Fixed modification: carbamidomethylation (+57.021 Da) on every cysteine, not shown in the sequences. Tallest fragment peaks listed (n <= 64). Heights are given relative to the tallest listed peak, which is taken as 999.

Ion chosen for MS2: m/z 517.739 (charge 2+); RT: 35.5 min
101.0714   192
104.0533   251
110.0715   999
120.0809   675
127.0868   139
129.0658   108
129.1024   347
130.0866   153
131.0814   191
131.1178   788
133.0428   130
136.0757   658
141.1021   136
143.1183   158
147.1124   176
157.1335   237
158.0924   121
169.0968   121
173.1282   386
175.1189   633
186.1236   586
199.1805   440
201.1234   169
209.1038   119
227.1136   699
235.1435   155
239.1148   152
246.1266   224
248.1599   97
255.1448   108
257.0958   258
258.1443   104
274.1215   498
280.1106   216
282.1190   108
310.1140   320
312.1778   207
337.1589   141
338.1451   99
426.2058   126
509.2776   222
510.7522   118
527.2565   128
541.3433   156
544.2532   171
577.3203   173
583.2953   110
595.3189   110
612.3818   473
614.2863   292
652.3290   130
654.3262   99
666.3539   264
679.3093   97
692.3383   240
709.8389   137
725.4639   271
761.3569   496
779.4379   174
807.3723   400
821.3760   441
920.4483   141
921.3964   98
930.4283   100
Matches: {"LCFSTAQHA": "99%"}
PTMs: only the fixed ones
Molecular formula: C44H67N13O14S
Bond coverage: 5 of 8
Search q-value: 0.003
Species: Homo sapiens
Specificity: one end was not made by the enzyme
Order not fixed by the main ion series: L1-C2, A6-Q7, H8-A9
Fragment assignments:
101.0714   192 immonium Q
104.0533   251 n/a
110.0715   999 immonium H
120.0809   675 immonium F
127.0868   139 n/a
129.0658   108 n/a
129.1024   347 n/a
130.0866   153 n/a
131.0814   191 n/a
131.1178   788 n/a
133.0428   130 immonium C(cam)
136.0757   658 n/a
141.1021   136 n/a
143.1183   158 n/a
147.1124   176 n/a
157.1335   237 n/a
158.0924   121 n/a
169.0968   121 n/a
173.1282   386 n/a
175.1189   633 n/a
186.1236   586 n/a
199.1805   440 n/a
201.1234   169 n/a
209.1038   119 y2-H2O
227.1136   699 y2
235.1435   155 n/a
239.1148   152 n/a
246.1266   224 a2
248.1599   97 n/a
255.1448   108 n/a
257.0958   258 n/a
258.1443   104 n/a
274.1215   498 b2
280.1106   216 n/a
282.1190   108 n/a
310.1140   320 n/a
312.1778   207 n/a
337.1589   141 y3-H2O
338.1451   99 y3-NH3
426.2058   126 y4
509.2776   222 n/a
510.7522   118 n/a
527.2565   128 y5
541.3433   156 n/a
544.2532   171 n/a
577.3203   173 n/a
583.2953   110 n/a
595.3189   110 n/a
612.3818   473 n/a
614.2863   292 y6
652.3290   130 n/a
654.3262   99 n/a
666.3539   264 n/a
679.3093   97 n/a
692.3383   240 n/a
709.8389   137 n/a
725.4639   271 n/a
761.3569   496 y7
779.4379   174 n/a
807.3723   400 n/a
821.3760   441 n/a
920.4483   141 n/a
921.3964   98 n/a
930.4283   100 n/a

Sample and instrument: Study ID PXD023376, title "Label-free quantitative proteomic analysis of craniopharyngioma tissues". Species sampled: Homo sapiens. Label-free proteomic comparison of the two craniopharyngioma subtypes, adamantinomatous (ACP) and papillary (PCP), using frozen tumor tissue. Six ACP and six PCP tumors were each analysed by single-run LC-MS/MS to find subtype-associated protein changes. Sample conditions: material: tumor tissue; clinical group: adamantinomatous craniopharyngioma. Digest: trypsin. Fragmentation was carried out by HCD, with Q Exactive Plus as the instrument.